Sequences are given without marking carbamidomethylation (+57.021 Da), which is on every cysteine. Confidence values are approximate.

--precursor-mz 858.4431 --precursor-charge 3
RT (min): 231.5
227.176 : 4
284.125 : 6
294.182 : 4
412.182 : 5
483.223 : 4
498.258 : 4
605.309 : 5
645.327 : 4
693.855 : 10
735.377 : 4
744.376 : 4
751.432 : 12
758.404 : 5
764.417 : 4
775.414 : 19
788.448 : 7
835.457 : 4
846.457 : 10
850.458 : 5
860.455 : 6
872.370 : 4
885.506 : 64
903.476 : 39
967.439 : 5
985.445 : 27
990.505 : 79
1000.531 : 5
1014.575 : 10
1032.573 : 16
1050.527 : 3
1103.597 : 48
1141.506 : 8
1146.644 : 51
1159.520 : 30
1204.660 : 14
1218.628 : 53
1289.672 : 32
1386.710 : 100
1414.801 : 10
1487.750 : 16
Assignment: SSPGDKEDETLPITAFPGAGLLTEK
Match confidence: 90%
Molecular formula: C113H181N27O41 | Calculated monoisotopic mass: 2572.2908 Da | Intensity explained: 28% | Backbone bonds with an ion: 6 of 24 | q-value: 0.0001 | Protein match: ADA2-A transcriptional co-activator SAGA component (TGRH88_055530, A0A7J6K082) | Neutral mass: 2572.307 Da
Matched peaks: 788.448 [y8], 885.506 [y9 +P], 1032.573 [y10 +F], 1103.597 [y11 +A], 1204.660 [y12 +T], 1414.801 [y14 +PI], 1159.520 [b11], 1014.575 [y10-18], 1141.506 [b11-18]

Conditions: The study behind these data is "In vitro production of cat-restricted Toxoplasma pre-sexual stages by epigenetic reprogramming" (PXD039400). Species in the dataset: Homo sapiens and Toxoplasma gondii RH. The protein sample was treated with trypsin for digestion. The spectra were recorded on Q Exactive HF.